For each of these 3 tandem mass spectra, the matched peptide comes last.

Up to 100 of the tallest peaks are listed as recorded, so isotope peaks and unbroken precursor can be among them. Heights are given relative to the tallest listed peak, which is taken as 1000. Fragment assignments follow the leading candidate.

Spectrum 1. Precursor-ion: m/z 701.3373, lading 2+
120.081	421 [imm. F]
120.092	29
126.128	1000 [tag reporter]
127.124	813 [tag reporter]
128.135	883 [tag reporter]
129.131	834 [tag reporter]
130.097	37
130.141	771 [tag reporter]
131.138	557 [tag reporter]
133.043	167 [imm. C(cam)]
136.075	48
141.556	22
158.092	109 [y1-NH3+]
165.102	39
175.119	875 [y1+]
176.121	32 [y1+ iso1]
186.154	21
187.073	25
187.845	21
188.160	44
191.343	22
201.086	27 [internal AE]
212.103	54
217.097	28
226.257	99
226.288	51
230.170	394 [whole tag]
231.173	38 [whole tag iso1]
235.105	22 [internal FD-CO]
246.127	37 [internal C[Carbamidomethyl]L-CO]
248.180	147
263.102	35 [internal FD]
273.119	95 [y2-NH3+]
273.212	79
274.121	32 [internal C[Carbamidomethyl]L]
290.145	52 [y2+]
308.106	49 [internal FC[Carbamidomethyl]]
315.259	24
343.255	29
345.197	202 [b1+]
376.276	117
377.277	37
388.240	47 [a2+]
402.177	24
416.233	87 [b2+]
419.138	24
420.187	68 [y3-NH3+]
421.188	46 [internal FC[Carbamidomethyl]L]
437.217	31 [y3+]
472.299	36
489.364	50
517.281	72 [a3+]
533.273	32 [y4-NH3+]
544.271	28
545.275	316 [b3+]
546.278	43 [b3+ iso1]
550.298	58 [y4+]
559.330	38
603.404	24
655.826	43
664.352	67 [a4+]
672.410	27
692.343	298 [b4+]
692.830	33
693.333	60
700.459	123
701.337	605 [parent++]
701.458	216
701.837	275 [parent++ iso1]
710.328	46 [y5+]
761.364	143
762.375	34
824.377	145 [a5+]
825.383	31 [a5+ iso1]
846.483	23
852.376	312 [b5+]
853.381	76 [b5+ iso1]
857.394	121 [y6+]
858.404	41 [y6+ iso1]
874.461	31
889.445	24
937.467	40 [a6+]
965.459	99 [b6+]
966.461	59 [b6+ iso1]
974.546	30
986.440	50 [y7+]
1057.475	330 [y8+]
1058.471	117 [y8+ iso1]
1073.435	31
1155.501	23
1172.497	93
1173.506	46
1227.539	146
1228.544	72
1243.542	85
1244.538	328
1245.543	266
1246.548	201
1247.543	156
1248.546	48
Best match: [TMT6plex]-DAEFC[Carbamidomethyl]LFDR - very high, 99%
Matched intensity: 76%

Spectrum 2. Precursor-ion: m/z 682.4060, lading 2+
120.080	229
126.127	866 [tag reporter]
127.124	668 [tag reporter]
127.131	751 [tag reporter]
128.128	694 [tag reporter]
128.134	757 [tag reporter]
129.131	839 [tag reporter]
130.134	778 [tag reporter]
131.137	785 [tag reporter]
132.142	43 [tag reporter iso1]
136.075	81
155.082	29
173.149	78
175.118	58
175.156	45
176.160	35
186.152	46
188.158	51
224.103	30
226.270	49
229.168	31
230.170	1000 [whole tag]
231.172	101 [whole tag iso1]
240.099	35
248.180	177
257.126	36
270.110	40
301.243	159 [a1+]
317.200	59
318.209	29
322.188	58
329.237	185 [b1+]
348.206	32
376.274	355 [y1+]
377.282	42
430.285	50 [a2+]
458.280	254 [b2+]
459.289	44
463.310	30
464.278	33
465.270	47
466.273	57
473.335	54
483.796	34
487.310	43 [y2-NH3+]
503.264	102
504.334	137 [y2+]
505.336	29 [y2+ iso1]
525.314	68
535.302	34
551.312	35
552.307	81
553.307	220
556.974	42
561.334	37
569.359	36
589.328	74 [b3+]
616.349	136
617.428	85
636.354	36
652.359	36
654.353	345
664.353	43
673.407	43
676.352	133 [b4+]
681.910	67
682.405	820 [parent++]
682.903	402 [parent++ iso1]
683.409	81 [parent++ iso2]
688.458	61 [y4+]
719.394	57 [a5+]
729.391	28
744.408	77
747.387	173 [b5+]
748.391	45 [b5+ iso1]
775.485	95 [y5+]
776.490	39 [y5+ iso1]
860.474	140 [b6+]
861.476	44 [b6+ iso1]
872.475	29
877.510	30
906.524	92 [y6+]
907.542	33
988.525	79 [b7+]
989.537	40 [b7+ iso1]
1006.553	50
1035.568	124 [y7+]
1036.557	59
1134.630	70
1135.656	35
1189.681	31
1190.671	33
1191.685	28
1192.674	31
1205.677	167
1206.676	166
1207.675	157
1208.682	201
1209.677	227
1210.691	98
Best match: [TMT6plex]-VEMSALQK[TMT6plex] - very high, 99%
Matched intensity: 71%

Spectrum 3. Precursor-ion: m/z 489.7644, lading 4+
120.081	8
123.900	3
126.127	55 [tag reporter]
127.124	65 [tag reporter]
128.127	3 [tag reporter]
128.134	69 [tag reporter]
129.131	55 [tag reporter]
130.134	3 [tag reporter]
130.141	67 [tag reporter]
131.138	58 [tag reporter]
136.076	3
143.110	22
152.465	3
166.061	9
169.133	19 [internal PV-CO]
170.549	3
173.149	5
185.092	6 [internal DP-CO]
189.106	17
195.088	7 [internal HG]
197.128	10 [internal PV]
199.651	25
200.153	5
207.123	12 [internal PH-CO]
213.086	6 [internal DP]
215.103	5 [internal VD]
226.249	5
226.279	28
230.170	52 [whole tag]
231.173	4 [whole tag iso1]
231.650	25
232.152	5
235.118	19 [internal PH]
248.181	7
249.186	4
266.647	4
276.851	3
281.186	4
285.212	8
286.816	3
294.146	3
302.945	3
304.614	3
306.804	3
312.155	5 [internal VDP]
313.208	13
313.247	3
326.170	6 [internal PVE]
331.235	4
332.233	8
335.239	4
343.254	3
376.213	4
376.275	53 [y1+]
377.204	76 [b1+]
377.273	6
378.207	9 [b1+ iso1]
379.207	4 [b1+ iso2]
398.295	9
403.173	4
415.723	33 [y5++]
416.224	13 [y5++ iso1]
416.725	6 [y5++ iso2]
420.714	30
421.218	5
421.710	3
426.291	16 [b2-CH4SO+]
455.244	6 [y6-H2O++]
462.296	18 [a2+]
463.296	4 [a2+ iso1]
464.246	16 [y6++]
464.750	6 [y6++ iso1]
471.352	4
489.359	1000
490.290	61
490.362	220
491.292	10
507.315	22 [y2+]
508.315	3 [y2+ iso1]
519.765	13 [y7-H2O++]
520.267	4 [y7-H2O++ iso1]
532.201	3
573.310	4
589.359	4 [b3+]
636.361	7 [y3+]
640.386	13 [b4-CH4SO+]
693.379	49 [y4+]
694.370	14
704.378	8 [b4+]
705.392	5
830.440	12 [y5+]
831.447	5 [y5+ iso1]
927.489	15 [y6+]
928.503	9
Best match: [TMT6plex]-M[Oxidation]IVDPVEPHGEMK[TMT6plex] - very high, 99%
Matched intensity: 37%

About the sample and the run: Sample from Homo sapiens. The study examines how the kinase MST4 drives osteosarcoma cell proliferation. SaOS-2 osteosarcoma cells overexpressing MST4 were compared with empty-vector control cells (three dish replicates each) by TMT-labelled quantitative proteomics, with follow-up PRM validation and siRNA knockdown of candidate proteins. Digestion protease: trypsin. Run on Orbitrap Fusion, fragmented with HCD.